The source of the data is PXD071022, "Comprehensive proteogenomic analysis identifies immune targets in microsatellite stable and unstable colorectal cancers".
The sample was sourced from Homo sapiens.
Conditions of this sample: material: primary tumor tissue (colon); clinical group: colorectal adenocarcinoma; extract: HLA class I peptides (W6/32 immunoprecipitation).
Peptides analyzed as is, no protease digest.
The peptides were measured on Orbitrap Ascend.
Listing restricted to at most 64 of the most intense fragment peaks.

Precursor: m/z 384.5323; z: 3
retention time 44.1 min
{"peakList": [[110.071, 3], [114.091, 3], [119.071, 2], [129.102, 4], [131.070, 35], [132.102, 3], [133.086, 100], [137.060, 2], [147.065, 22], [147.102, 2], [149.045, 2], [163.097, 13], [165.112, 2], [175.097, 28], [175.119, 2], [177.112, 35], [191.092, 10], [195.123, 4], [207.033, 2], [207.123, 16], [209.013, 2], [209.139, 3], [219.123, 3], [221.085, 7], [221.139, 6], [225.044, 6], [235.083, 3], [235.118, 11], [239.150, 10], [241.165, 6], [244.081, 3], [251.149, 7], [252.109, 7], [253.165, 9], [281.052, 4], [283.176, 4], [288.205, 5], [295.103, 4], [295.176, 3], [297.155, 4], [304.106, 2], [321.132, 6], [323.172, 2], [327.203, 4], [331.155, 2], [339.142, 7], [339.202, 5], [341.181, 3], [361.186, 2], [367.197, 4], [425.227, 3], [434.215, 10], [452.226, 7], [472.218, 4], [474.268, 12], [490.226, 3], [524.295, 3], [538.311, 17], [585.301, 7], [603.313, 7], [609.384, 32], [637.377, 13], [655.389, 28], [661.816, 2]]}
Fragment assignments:
132.102 y1 +I
288.205 y2 +R
474.268 y4 +AD
603.313 y5 +E
252.109 b2 +NH
339.142 b3 +S
452.226 b4 +L
114.091 y1-H2O
585.301 y5-H2O
235.083 b2-NH3
321.132 b3-H2O
434.215 b4-H2O
331.155 b6-NH3 2+
110.071 imm(H)
Peptide matches:
1. NHSLPEADRI (highly likely)
Modifications: none; Elemental formula: C48H78N16O17; Monoisotopic mass: 1150.5731 Da; Precursor error: +1.7 ppm; Species: Homo sapiens; Observed mass: 1150.575 Da